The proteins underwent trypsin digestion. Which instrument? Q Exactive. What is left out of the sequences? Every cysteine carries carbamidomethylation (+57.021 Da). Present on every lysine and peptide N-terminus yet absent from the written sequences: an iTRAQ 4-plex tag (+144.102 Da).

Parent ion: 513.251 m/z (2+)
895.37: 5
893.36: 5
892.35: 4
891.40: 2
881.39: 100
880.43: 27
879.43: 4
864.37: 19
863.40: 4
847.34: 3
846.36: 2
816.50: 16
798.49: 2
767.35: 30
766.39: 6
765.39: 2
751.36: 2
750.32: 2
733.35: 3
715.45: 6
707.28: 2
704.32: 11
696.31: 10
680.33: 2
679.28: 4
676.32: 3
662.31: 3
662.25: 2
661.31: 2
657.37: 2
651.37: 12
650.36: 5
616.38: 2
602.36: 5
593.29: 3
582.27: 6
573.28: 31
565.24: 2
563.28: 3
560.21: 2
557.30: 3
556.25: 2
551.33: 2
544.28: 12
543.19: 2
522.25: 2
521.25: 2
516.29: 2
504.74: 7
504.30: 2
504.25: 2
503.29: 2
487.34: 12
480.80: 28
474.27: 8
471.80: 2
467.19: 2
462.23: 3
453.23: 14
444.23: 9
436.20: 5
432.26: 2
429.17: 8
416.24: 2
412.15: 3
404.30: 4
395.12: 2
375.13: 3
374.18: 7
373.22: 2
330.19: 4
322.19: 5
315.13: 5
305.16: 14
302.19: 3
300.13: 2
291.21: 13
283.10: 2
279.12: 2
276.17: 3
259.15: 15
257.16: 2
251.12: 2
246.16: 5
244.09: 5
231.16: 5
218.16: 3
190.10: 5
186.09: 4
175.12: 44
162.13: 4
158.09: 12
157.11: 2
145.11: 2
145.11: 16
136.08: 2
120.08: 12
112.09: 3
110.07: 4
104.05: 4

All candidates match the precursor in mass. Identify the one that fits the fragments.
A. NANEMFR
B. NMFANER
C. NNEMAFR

(A)

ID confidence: 99%
Peak annotations:
104.05,imm(M)
112.09,imm(R-NH3)
120.08,imm(F)
145.11,intact tag
157.11,y1-H2O
158.09,y1-NH3
175.12,y1
231.16,a1
259.15,b1
302.19,a2
305.16,y2-NH3
315.13,int. ANE
322.19,y2
330.19,b2
375.13,int. NEM
416.24,a3
436.20,y3-NH3
444.23,b3
453.23,y3
504.74,precursor-NH3 2+
556.25,b4-NH3
565.24,y4-NH3
573.28,b4
582.27,y4
676.32,a5
679.28,y5-NH3
696.31,y5
704.32,b5
750.32,y6-NH3
767.35,y6